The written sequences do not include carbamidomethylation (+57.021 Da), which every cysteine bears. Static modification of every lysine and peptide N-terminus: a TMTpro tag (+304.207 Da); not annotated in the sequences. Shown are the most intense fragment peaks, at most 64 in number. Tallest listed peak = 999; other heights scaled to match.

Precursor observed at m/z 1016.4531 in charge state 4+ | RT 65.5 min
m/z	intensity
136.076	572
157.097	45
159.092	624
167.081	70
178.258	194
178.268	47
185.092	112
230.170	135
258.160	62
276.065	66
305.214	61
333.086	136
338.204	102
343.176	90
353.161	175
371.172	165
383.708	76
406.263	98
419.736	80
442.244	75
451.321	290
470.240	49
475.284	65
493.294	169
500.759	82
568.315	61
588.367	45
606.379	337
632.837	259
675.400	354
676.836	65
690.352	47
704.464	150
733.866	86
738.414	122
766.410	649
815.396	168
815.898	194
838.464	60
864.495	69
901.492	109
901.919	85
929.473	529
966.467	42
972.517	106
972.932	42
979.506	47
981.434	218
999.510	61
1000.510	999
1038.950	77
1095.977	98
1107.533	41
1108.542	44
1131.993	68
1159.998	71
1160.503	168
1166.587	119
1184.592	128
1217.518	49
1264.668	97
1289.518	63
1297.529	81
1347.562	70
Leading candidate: TSLCYAPSWVCDGANDCGDYSDERDCPGVK, confident
Elemental formula: C157[13C]14H258N42[15N]4O60S4
Monoisotopic mass: 4061.7785 Da
Mass error: +1.2 ppm
Share of listed intensity explained: 79%
Bonds covered: 21 of 29
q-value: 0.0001
Protein match: Prolow-density lipoprotein receptor-related protein 1 (Lrp1, Q91ZX7)
Residues: 2664-2693
Organism: Mus musculus
Order taken from the database: P7-S8, W9-V10, G13-A14, C17-D19, R24-D25, P27-V29
Assigned peaks:
451.321: y(1)
704.464: y(4)
864.495: y(5)
568.315: y(7)^2+
1264.668: y(8)
632.837: y(8)^2+
690.352: y(9)^2+
733.866: y(10)^2+
815.396: y(11)^2+
981.434: y(14)^2+
1038.950: y(15)^2+
1095.977: y(16)^2+
1159.998: y(18)^2+
1217.518: y(19)^2+
1297.529: y(20)^2+
406.263: b(1)
493.294: b(2)
606.379: b(3)
766.410: b(4)
929.473: b(5)
1000.510: b(6)
1184.592: b(8)
972.932: y(14)-NH3^2+
475.284: b(2)-H2O
588.367: b(3)-H2O
1166.587: b(8)-H2O
738.414: a(4)
972.517: a(6)
157.097: int(GV)
167.081: int(PS-H2O)
185.092: int(PS)
276.065: int(CD)
333.086: int(CDG)
353.161: int(PSW-H2O)
371.172: int(PSW)
470.240: int(PSWV)
136.076: imm. Y
159.092: imm. W
305.214: whole tag
815.898: y(11)^2+ iso1
1160.503: y(18)^2+ iso1

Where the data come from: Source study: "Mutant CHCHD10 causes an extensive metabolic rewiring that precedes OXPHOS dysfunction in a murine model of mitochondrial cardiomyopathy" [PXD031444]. Species: Mus musculus. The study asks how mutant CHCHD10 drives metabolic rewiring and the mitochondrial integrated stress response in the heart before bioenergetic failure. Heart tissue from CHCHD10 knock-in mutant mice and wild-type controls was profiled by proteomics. Sample conditions: material: heart. Digestion was done with trypsin. Acquired on Orbitrap Fusion Lumos with HCD.